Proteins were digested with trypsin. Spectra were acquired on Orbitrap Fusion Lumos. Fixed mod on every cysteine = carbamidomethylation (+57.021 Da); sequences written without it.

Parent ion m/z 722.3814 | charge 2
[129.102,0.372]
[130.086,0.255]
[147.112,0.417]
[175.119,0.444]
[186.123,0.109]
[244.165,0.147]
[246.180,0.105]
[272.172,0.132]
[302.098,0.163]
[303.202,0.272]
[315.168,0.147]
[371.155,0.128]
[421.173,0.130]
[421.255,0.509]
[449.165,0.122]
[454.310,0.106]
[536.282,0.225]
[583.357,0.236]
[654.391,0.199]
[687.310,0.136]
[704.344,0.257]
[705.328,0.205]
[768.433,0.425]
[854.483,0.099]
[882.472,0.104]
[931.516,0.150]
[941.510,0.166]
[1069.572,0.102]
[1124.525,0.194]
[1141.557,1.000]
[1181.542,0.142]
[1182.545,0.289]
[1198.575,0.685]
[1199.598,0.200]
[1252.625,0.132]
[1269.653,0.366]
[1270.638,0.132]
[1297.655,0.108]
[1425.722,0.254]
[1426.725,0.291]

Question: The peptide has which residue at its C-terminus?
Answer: Lysine (K).

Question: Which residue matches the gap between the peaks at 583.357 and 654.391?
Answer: The spacing comes out at 71.034. That corresponds to alanine (A), residue mass 71.037.

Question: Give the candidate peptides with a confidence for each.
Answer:
1. RILAEANNSGDGVK (99%)

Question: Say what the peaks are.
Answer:
129.102: y1-18
130.086: y1-17
147.112: y1
246.180: y2
303.202: y3
454.310: b4
583.357: b5
654.391: b6
768.433: b7
854.483: a8
882.472: b8
1124.525: b11-17
1141.557: b11
1181.542: b12-17
1198.575: b12
1269.653: a13
1297.655: b13

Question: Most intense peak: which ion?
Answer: m/z 1141.557 is b11: the first 11 residues (RILAEANNSGD), charge 1+.